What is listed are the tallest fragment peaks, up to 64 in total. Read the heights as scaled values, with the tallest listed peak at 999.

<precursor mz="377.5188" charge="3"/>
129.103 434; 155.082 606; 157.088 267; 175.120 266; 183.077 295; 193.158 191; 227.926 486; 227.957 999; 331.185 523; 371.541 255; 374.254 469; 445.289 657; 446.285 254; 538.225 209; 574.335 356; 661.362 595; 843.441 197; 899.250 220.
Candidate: [Gln->pyro-Glu]-QAESASEAAKR
Assignment confidence: very high, 99%
Competing matches: none close
Theoretical neutral mass: 1129.5364 Da; Matched intensity: 52%; Bond coverage: 6 of 10; Protein match: B-cell receptor-associated protein (Bcap31, A0AAX6SFM9); Protein positions: 161-171; Neutral mass: 1129.535 Da; Order not shown by the fragments: Q1-A2, E3-A5, A9-K10
Assignments:
a_2	155.082
y_1	175.120
b_2	183.077
y_6++	331.185
y_3	374.254
y_4	445.289
y_5	574.335
y_6	661.362

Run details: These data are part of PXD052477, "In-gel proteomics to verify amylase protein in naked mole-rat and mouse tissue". Species in the dataset: Mus musculus and Heterocephalus glaber. The study asks how naked mole-rat hearts handle glycogen under anoxia and whether amylase protein is present in naked mole-rat and mouse organs. Heart, liver and brain homogenates from both species were separated by SDS-PAGE, and bands in the expected amylase size ranges were excised and analysed by proteomics to verify amylase. Sample details: extract: in-gel tryptic digest. The protease used was trypsin. Precursors were fragmented using HCD; instrument: Orbitrap Exploris 480.